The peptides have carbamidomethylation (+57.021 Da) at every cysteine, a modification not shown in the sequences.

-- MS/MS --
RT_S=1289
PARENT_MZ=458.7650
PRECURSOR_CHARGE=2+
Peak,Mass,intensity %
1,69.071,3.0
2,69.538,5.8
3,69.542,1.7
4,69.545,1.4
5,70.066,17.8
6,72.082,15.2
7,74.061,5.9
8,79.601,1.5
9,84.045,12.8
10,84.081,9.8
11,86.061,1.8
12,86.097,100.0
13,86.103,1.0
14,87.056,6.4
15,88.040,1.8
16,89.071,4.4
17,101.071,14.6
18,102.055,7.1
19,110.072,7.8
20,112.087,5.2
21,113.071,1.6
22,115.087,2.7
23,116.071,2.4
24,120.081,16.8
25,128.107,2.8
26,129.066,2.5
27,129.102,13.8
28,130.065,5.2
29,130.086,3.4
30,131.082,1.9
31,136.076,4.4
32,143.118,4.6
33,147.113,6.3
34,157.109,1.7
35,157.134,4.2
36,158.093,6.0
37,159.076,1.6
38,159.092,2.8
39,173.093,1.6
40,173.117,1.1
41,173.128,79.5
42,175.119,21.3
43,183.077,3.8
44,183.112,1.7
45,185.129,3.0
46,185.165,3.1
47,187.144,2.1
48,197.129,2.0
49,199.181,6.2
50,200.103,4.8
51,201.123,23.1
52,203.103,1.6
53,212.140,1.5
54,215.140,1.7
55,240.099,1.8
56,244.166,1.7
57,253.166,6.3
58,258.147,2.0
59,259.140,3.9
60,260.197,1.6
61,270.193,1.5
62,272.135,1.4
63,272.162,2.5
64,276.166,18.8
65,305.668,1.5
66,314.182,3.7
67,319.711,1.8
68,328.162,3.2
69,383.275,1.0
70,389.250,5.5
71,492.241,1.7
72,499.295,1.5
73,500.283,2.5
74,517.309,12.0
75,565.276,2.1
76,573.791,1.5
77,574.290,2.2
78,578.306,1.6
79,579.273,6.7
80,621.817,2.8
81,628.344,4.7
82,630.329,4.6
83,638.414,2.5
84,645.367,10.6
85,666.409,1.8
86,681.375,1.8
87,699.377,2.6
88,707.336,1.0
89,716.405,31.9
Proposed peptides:
* SLAQQLTR [99%]
Monoisotopic mass: 915.5138 Da
Error: +1.8 ppm
Cleavages seen: 6 of 7
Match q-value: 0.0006
Residues whose order the peaks leave open: S1-L2
Peak annotations:
74.06  imm. T
84.05  imm. Q-NH3
86.10  imm. L/I
101.07  imm. Q
112.09  imm. R-NH3
157.11  y1-H2O
157.13  int. LA-CO
158.09  y1-NH3
173.13  a2
175.12  y1
183.11  b2-H2O
185.13  int. LA
187.14  int. LT-CO
197.13  int. LT-H2O
200.10  int. AQ
201.12  b2
215.14  int. LT
244.17  a3
259.14  y2-NH3
272.16  b3
276.17  y2
314.18  y5-H2O(2+)
328.16  int. AQQ
389.25  y3
499.30  y4-H2O
500.28  y4-NH3
517.31  y4
628.34  y5-NH3
645.37  y5
699.38  y6-NH3
716.41  y6

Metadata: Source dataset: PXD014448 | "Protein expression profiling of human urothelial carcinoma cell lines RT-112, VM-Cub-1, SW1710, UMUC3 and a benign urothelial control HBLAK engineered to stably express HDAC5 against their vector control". Organism of origin: Homo sapiens. Sample details: strain: HBLAK; material: cultured cells; genotype: empty vector control; health: benign urothelial; medium: CnT-Prime epithelial culture medium. The peptides come from proteins digested with trypsin. The instrument was Q Exactive, and the fragmentation method was HCD.